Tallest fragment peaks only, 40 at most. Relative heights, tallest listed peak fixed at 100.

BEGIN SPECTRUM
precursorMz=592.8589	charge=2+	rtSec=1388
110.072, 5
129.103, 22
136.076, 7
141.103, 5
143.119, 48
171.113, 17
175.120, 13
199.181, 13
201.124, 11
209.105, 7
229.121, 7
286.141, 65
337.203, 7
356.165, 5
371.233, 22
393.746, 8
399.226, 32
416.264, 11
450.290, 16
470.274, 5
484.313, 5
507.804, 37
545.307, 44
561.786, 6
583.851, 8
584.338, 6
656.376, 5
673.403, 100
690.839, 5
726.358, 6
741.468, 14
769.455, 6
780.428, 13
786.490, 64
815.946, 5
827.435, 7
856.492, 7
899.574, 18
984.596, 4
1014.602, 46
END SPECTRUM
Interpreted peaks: 673.403 [y5] | 286.141 [b3] | 786.490 [y6] | 143.119 [a2] | 1014.602 [y8] | 545.307 [y4] | 507.804 [y8++] | 399.226 [b4] | 371.233 [a4] | 899.574 [y7] | 171.113 [b2] | 450.290 [y7++] | 175.120 [y1] | 201.124 [internal ID-CO] | 416.264 [y3] | 393.746 [y6++] | 583.851 [precursor-H2O++] | 337.203 [y5++] | 229.121 [internal ID] | 769.455 [b7] | 584.338 [precursor-NH3++] | 656.376 [y5-NH3] | 484.313 [internal LIKE]
Proposed peptide: GIDLIKEQIR (prob. 0.99)
Elemental formula: C52H93N15O16 | Calculated monoisotopic mass: 1183.6925 Da | Matched intensity: 81% | From protein: Biotin carboxylase (SAMN02745219_01776, A0A1M6GLE0) | Location: 305-314 | Neutral mass: 1183.703 Da | Residues whose order the peaks leave open: G1-I2, Q8-I9

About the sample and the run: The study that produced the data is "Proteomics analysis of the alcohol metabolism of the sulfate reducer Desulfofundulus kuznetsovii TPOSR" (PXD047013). The sample was prepared from Desulfofundulus sp. TPOSR. Enzyme: trypsin. The mass spectrometer used was Orbitrap Exploris 480, with HCD as the fragmentation method.